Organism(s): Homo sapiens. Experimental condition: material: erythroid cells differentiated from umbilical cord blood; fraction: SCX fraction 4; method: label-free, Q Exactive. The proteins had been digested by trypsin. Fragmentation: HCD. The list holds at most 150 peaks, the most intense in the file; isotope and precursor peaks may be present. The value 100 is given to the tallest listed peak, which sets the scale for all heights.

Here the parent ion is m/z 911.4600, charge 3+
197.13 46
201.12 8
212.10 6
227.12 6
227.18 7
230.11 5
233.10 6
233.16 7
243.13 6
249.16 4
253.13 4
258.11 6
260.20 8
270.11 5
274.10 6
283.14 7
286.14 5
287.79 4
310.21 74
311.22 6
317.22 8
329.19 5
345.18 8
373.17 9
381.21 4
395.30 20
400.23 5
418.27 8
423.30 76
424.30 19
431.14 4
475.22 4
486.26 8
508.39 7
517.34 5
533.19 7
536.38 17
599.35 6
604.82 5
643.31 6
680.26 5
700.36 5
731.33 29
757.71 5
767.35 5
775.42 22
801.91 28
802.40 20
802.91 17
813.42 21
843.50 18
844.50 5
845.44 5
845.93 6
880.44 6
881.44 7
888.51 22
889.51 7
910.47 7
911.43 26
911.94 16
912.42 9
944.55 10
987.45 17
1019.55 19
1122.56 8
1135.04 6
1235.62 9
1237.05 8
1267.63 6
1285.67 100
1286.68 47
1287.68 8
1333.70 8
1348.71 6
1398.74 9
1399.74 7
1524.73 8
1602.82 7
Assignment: ASDVLLDVTQSPGDGSGLMLEEVTGLK via the M+1 peak
Estimated confidence: 0.80
Runners-up: ASDVLLDVTQ(+0.98)SPGDGSGLMLEEVTGLK [0.10]
The 1 Da shift has two readings: isotope or deamidation.
Protein match: ATPase family gene 2 protein homolog A (AFG2A, Q8NB90)
Protein's organism: Homo sapiens
Neutral mass: 2731.358 Da (M+1 peak)
Explained peaks for the leading candidate:
  201.12 y4-NH3 2+
  260.20 y2
  270.11 int. PGD
  274.10 b3
  317.22 y3
  345.18 a4
  373.17 b4
  418.27 y4
  486.26 b5
  517.34 y5
  599.35 b6
  775.42 y7
  801.91 y16 2+
  802.40 y16 2+ isotope
  802.91 y16 2+ 2nd isotope
  888.51 y8
  889.51 y8 isotope
  1019.55 y9
  1333.70 y13
  1524.73 b16-H2O
  1602.82 y16